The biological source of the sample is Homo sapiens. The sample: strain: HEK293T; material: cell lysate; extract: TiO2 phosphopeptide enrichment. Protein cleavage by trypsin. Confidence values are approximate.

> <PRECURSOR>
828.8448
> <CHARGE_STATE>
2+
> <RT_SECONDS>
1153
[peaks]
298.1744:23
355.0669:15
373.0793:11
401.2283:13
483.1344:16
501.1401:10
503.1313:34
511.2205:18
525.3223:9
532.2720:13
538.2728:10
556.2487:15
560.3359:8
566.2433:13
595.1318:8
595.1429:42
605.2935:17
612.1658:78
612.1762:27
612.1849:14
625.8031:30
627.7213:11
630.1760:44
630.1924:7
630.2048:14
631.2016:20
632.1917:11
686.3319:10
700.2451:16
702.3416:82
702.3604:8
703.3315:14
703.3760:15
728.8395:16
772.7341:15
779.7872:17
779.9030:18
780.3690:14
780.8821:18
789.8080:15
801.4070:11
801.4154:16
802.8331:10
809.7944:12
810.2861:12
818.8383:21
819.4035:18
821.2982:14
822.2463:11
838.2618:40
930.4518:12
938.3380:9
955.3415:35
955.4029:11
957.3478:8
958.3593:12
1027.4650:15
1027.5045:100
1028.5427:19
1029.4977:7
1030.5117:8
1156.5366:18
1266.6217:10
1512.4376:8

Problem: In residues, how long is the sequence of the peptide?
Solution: Length: 13 residues.

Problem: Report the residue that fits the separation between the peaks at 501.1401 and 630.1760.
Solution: The gap amounts to 129.0359; the matching residue is glutamate (E) at residue mass 129.0426.

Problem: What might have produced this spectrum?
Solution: EY[Phospho]QEPEVPESNQK
Match probability: 99%

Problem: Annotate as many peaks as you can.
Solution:
605.29 y5
702.34 y6
801.41 y7
930.45 y8
1027.50 y9
1156.54 y10
373.08 b2
501.14 b3
630.18 b4
955.34 b7
355.07 b2-H2O
483.13 b3-H2O
612.17 b4-H2O
838.26 b6-H2O